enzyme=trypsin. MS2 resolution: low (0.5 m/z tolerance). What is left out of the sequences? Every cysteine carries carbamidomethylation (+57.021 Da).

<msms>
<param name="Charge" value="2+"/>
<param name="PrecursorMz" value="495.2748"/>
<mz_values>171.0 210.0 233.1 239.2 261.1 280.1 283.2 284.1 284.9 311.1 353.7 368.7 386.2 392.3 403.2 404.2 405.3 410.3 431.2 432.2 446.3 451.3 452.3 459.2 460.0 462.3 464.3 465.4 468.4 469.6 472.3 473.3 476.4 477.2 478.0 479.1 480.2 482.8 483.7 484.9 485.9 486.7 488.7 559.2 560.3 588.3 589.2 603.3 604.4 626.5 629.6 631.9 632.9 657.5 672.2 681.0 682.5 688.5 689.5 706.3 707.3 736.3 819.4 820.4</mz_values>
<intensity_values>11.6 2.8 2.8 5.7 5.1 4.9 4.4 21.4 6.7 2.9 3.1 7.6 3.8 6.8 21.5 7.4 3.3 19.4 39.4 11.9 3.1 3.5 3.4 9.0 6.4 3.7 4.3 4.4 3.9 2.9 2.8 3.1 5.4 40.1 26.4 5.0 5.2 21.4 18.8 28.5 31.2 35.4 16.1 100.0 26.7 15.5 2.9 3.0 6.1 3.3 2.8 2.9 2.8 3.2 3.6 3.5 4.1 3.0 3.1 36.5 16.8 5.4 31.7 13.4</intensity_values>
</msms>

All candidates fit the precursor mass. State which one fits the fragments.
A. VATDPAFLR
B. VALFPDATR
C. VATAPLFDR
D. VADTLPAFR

B
The b and y ions that match come to 4 for A, 10 for B, 3 for C and 4 for D.

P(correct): 0.98
Annotated peaks: y5 = 559.2, b4 = 431.2, y6 = 706.3, precursor-H2O 2+ = 486.7, y7 = 819.4, y5 isotope = 560.3, a4 = 403.2, b3 = 284.1, y7 2+ = 410.3, y6 isotope = 707.3, y7 isotope = 820.4, b4 isotope = 432.2, b2 = 171.0, y5 2+ = 280.1, y6 2+ = 353.7